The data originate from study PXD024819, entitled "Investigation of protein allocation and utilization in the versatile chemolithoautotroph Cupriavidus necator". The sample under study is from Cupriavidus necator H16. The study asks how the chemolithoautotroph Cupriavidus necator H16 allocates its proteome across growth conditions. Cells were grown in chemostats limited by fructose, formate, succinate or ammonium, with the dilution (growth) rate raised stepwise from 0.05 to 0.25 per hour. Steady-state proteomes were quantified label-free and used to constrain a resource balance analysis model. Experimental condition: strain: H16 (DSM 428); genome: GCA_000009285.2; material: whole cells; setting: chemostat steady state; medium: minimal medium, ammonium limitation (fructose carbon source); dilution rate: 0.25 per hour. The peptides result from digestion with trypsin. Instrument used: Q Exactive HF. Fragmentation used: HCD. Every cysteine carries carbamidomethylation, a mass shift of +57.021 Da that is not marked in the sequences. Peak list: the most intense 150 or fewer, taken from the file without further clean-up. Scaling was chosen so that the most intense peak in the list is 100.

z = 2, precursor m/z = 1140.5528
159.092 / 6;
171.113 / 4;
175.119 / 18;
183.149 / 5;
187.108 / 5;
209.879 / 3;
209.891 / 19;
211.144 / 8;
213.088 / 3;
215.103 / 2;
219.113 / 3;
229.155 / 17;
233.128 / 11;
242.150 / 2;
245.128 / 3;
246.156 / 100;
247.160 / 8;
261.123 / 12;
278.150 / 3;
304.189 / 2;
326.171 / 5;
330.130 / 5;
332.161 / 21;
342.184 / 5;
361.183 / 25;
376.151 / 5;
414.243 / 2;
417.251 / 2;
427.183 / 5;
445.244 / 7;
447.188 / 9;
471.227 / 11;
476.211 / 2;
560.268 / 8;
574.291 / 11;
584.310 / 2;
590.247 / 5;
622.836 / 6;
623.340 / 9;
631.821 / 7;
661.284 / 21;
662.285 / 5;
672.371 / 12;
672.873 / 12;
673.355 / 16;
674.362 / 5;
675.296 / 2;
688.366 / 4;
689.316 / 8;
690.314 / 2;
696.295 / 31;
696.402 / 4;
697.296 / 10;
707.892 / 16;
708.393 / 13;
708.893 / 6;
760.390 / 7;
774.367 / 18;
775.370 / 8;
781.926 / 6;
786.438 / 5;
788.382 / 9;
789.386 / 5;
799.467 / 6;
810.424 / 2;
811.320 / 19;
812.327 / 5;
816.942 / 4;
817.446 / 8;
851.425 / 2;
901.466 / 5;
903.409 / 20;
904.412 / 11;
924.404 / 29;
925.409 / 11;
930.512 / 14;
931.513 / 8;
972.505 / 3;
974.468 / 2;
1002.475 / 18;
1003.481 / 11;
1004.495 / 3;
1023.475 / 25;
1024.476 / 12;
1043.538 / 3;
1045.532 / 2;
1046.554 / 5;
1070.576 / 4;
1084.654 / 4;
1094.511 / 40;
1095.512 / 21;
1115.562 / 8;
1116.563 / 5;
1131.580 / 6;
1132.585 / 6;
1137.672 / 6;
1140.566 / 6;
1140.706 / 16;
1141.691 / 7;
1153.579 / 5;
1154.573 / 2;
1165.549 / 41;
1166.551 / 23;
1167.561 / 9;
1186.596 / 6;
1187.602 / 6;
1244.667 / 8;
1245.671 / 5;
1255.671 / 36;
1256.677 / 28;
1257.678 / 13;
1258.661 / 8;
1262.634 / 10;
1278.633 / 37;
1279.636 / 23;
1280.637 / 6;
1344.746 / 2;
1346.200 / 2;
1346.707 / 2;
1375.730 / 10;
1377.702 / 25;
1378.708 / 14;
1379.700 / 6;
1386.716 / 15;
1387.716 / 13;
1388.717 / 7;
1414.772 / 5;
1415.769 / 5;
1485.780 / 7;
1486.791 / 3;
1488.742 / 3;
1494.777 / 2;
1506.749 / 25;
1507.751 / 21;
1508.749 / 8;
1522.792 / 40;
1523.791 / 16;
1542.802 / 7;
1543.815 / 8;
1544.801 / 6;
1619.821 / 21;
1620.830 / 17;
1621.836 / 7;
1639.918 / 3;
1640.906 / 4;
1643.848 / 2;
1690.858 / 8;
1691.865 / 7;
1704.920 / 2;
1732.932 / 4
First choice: DVDPYALEVLAAVLN(+0.98)GYDN(+0.98)AR
ID confidence: secure
Modifications: deamidation on N15 and deamidation on N19
Formula: C101H154N24O36
Monoisotopic mass: 2279.0958 Da
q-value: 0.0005
From protein: Insulinase family protein (H16_A0364, Q0KEQ6)
Residues: 339-359
Species: Cupriavidus necator
Observed mass: 2279.091 Da
Order not fixed by the main ion series: D1-V2, G16-Y17
Assignments: 171.113 [AV internal], 175.119 [y1], 187.108 [a2], 213.088 [DP internal], 215.103 [b2], 233.128 [PY-CO internal], 242.150 [AAV internal], 246.156 [y2], 247.160 [y2 iso1], 261.123 [PY internal], 330.130 [b3], 332.161 [PYA internal], 361.183 [y3], 376.151 [DPY internal], 427.183 [b4], 445.244 [PYAL internal], 447.188 [DPYA internal], 476.211 [y4], 574.291 [PYALE internal], 590.247 [b5], 661.284 [b6], 662.285 [b6 iso1], 673.355 [PYALEV internal], 674.362 [PYALEV internal iso1], 696.295 [y6], 697.296 [y6 iso1], 774.367 [b7], 775.370 [b7 iso1], 810.424 [y15++], 811.320 [y7], 812.327 [y7 iso1], 903.409 [b8], 904.412 [b8 iso1], 924.404 [y8], 925.409 [y8 iso1], 1002.475 [b9], 1003.481 [b9 iso1], 1023.475 [y9], 1024.476 [y9 iso1], 1094.511 [y10], 1095.512 [y10 iso1], 1115.562 [b10], 1116.563 [b10 iso1], 1165.549 [y11], 1166.551 [y11 iso1], 1167.561 [y11 iso2], 1186.596 [b11], 1187.602 [b11 iso1], 1278.633 [y12], 1279.636 [y12 iso1], 1280.637 [y12 iso2], 1377.702 [y13], 1378.708 [y13 iso1], 1379.700 [y13 iso2], 1488.742 [y14-H2O], 1506.749 [y14], 1507.751 [y14 iso1], 1508.749 [y14 iso2], 1619.821 [y15], 1620.830 [y15 iso1], 1621.836 [y15 iso2], 1690.858 [y16], 1691.865 [y16 iso1]